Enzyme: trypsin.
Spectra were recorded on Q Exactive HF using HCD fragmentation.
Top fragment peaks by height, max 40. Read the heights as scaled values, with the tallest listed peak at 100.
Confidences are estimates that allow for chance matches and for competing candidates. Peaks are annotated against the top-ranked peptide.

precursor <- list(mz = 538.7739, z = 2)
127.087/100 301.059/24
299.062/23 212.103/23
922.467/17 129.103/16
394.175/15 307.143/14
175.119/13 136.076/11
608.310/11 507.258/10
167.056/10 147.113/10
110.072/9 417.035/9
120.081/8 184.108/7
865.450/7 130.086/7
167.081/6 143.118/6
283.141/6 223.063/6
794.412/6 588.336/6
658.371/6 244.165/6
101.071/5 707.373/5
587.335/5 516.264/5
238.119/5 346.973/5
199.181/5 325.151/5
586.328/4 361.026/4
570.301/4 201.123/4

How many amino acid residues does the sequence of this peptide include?
10 residues in total.

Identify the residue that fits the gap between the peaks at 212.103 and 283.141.
The distance between the peaks is 71.038, which fits the residue mass of alanine (A), 71.037.

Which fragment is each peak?
| m/z | ion |
|---|---|
| 147.113 | y1 |
| 307.143 | y2 |
| 394.175 | y3 |
| 507.258 | y4 |
| 608.310 | y5 |
| 707.373 | y6 |
| 794.412 | y7 |
| 865.450 | y8 |
| 922.467 | y9 |
| 212.103 | b2 |
| 283.141 | b3 |
| 129.103 | y1-H2O |
| 130.086 | y1-NH3 |
| 127.087 | a1 |
| 184.108 | a2 |
| 201.123 | int. VT |

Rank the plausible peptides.
[Carbamidomethyl]-PGASVTLSC[Carbamidomethyl]K [85%]

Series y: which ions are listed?
y1, y2, y3, y4, y5, y6, y7, y8 and y9.

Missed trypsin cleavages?
No missed cleavages.

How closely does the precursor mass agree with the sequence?
We calculate m/z 538.7739, so the error is 0.0 ppm.